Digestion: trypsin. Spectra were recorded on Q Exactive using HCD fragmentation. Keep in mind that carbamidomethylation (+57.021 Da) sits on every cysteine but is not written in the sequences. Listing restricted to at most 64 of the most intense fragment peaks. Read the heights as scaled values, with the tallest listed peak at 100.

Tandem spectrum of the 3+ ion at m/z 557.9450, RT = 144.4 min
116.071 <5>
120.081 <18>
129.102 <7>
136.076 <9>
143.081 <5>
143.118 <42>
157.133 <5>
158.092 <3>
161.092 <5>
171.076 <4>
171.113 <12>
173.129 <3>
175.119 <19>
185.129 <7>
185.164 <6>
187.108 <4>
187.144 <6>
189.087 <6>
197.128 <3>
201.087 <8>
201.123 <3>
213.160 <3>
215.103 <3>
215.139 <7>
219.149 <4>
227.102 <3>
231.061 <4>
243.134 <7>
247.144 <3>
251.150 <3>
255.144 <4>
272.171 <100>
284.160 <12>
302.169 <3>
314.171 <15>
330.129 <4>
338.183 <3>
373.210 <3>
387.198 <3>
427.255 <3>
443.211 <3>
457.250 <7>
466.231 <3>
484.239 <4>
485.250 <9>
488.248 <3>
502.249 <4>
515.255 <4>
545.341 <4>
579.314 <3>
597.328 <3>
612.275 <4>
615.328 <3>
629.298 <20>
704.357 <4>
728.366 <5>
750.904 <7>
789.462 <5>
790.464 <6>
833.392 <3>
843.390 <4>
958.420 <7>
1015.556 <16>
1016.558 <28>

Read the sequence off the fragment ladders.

The neutral mass is 1670.813 Da for the 3+ precursor at m/z 557.9450.

Here is the y series, read from the C-terminus and starting from water plus a proton (19.018):
y1 175.119: +156.101 = R
y2 272.171: +97.052 = P
y3 387.198: +115.027 = D
y4 515.255: +128.057 = Q
y5 629.298: +114.043 = N
y6 728.366: +99.068 = V
y7 843.390: +115.024 = D
y8 958.420: +115.030 = D
The gap from the last y ion to the whole peptide (MH+) is 713.40, which corresponds to a stretch of undetermined residues

b ions in order from the N-terminus, measured from a proton (1.007):
b2 189.087: +188.080 = maybe G + M, or S + T; order not shown
b3 302.169: +113.082 = L/I
b4 373.210: +71.041 = A
b5 502.249: +129.039 = E
b6 615.328: +113.079 = L/I

Joining the ladders at b 615.328 and y 958.420: 99.08 = V

Partial sequence: <188.080>LAELVDDVNQDPR. Any L could be I.

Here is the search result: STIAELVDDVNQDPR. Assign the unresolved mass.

188.080 Da is ST, whose residues add up to 188.080.
Whole peptide: calculated 1670.811 Da, measured 1670.813.

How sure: 0.99
Identified fragments:
ion	m/z
y2	272.17
y5	629.30
y1	175.12
int(IAE)	314.17
b3-H2O	284.16
int(AE)	201.09
y8	958.42
int(TI)	215.14
int(EL)	243.13
int(IA)	185.13
int(LV-CO)	185.16
int(TI-CO)	187.14
b2	189.09
int(IA-CO)	157.13
a2	161.09
y6	728.37
b5	502.25
b5-H2O	484.24
y4	515.26
int(VD-CO)	187.11
int(DD)	231.06
y5-NH3	612.28
int(VDD)	330.13
y7	843.39
y2-NH3	255.14
b2-H2O	171.08
int(LV)	213.16
y1-NH3	158.09
b6	615.33
b6-H2O	597.33
int(TI-H2O)	197.13
int(VD)	215.10
int(LVDD)	443.21
int(IAEL)	427.26
b4	373.21
y3	387.20
b3	302.17